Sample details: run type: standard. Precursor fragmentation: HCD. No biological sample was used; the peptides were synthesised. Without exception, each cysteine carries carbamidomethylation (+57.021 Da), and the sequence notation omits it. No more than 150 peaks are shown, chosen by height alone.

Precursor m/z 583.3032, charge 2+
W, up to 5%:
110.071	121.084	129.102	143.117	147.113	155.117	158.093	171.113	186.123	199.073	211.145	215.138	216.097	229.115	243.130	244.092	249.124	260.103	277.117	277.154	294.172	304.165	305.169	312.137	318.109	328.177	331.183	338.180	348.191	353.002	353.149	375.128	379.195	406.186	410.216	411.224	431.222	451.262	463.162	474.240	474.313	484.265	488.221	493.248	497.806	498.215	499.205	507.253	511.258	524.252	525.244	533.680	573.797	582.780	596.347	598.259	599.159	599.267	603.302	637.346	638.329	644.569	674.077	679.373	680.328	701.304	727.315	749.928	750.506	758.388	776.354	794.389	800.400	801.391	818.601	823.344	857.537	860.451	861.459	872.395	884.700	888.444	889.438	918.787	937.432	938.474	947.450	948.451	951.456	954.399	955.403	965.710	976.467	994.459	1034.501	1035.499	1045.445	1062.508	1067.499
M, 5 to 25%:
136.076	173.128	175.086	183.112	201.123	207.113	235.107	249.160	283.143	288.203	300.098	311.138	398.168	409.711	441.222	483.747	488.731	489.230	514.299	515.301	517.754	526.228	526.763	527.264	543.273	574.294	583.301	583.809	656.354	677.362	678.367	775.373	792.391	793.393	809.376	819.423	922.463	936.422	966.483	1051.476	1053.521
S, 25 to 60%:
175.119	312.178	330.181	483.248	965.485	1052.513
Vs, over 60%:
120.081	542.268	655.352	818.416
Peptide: LSFYLTEHR - near certain, 99%
Formula: C54H80N14O15 | Calculated monoisotopic mass: 1164.5928 Da | Precursor mass error: -0.8 ppm | Matched intensity: 70% | Bonds covered: 8 of 8 | Observed mass: 1164.592 Da
Fragment matches:
  110.071 Imm-H
  120.081 Imm-F
  121.084 Imm-F 13C
  136.076 Imm-Y
  158.093 y(1)-NH3+
  173.128 a(2)+
  175.119 y(1)+
  183.112 b(2)-H2O+
  201.123 b(2)+
  207.113 internal SF-CO
  215.138 internal LT
  235.107 internal SF
  249.160 internal YL-CO
  277.154 internal YL
  283.143 internal FY-CO
  311.138 internal FY
  312.178 y(2)+
  328.177 y(5)++
  330.181 b(3)-H2O+
  331.183 b(3)-H2O+ 13C
  348.191 b(3)+
  398.168 internal SFY
  409.711 y(6)++
  410.216 y(6)++ 13C
  441.222 y(3)+
  474.240 y(7)-H2O++
  483.248 y(7)++
  483.747 y(7)++ 13C
  493.248 b(4)-H2O+
  511.258 b(4)+
  517.754 y(8)-H2O++
  524.252 y(4)-H2O+
  525.244 y(4)-NH3+
  526.763 y(8)++
  527.264 y(8)++ 13C
  542.268 y(4)+
  543.273 y(4)+ 13C
  574.294 precursor-H2O++
  583.301 precursor++
  637.346 y(5)-H2O+
  638.329 y(5)-NH3+
  655.352 y(5)+
  656.354 y(5)+ 13C
  800.400 y(6)-H2O+
  801.391 y(6)-NH3+
  818.416 y(6)+
  819.423 y(6)+ 13C
  948.451 y(7)-NH3+
  965.485 y(7)+
  966.483 y(7)+ 13C
  1034.501 y(8)-H2O+
  1035.499 y(8)-H2O+ 13C
  1052.513 y(8)+
  1053.521 y(8)+ 13C